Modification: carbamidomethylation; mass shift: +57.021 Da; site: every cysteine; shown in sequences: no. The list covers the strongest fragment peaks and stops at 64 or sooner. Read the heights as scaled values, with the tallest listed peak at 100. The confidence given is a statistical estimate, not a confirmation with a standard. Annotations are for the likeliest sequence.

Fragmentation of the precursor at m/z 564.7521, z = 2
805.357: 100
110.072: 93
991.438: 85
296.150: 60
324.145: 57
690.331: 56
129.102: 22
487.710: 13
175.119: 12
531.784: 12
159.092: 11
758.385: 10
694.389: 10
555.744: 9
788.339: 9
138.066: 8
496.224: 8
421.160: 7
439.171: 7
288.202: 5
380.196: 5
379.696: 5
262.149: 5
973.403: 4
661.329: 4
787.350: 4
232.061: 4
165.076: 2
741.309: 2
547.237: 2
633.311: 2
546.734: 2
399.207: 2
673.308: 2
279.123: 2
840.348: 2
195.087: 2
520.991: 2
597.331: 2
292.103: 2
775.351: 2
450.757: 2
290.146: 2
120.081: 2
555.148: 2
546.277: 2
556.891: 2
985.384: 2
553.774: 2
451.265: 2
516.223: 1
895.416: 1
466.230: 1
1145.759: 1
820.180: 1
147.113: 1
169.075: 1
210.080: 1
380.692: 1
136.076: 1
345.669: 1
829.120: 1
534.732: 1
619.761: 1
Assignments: y1+ = 175.12, y2+ = 262.15, y3+ = 399.21, y4+ = 546.28, y5+ = 633.31, y6+ = 690.33, y6++ = 345.67, y7+ = 805.36, y8+ = 991.44, y8++ = 496.22, b2+ = 324.15, b3+ = 439.17, y6-NH3+ = 673.31, y7-H2O+ = 787.35, y7-NH3+ = 788.34, y8-NH3++ = 487.71, b3-H2O+ = 421.16, a2+ = 296.15, p-H2O++ = 555.74, immonium H = 110.07, immonium F = 120.08, immonium W = 159.09
ID: HWN(+0.98)GSFHSR
Confidence: confident
PTMs: deamidation on N3
Precursor error: -0.0 ppm
Matched intensity: 79%
Cleavages seen: 8 of 8
Protein match: Vasculin-like protein 1 (GPBP1L1, Q9HC44)
Residues: 119-127
Species: Homo sapiens
Stretches of unproven order: none

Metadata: Biological source: Homo sapiens. The protease here was trypsin. Fragmentation type: HCD.